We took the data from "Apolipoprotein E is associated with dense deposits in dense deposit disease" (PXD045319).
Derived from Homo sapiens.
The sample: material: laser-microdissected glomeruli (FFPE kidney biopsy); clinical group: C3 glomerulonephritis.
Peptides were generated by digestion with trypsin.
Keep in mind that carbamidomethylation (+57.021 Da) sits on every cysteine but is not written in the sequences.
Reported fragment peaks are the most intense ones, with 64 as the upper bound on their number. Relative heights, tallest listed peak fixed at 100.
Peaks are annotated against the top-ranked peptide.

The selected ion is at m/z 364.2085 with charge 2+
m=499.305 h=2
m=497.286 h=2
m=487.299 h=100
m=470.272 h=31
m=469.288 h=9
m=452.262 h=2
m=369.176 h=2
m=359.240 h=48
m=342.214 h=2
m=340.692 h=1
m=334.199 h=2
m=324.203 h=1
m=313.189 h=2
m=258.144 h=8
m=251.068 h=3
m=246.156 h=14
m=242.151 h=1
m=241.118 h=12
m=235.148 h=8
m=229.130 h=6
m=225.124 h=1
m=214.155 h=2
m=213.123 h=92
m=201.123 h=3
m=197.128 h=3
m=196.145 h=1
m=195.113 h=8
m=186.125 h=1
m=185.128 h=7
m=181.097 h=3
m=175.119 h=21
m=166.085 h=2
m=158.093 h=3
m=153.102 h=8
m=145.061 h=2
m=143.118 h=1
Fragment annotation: y1-NH3 = 158.093, y1 = 175.119, y2-NH3 = 229.130, y2 = 246.156, y3-NH3 = 342.214, y3 = 359.240, b4 = 369.176, y5-H2O = 499.305
Top candidate: D(-h2o)LASIAR 0.75; DLAS(-h2o)IAR 0.15
Protein match: Thrombospondin-1 (THBS1, P07996)
Protein positions: 190-196
Protein's organism: Homo sapiens
Measured neutral mass: 726.402 Da